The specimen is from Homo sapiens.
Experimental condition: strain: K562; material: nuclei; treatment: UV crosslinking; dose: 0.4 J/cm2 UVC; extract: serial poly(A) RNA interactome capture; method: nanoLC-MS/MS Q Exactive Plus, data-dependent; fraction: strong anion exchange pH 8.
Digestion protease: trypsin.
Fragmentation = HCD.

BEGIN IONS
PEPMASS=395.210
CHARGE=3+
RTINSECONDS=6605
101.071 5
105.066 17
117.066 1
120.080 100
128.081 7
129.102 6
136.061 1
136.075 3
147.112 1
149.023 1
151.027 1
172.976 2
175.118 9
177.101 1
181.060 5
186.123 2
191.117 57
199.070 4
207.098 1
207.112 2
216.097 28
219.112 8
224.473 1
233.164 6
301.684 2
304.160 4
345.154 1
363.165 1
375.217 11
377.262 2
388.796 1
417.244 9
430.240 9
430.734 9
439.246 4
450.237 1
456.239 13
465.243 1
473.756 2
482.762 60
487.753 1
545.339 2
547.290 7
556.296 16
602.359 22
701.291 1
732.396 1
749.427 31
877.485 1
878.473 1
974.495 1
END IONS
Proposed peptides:
1. AFSQFGKLER with an M+1 precursor - 90%
Chemical formula: C54H83N15O15 | Matched intensity: 83% | Bonds covered: 9 of 9 | Taxon: Homo sapiens | Neutral mass: 1182.608 Da (M+1 peak) | Order not shown by the fragments: none
Fragment annotation: 101.071 [imm(Q)]; 120.080 [imm(F)]; 175.118 [y1]; 186.123 [internal GK]; 191.117 [a2]; 216.097 [internal SQ]; 219.112 [b2]; 301.684 [y5(2+)]; 304.160 [y2]; 345.154 [internal FSQ-18]; 363.165 [internal FSQ]; 375.217 [y6(2+)]; 417.244 [y3]; 430.240 [y7-18(2+)]; 430.734 [y7-17(2+)]; 439.246 [y7(2+)]; 473.756 [y8-18(2+)]; 482.762 [y8(2+)]; 545.339 [y4]; 547.290 [y9-18(2+)]; 556.296 [y9(2+)]; 602.359 [y5]; 732.396 [y6-17]; 749.427 [y6]; 877.485 [y7]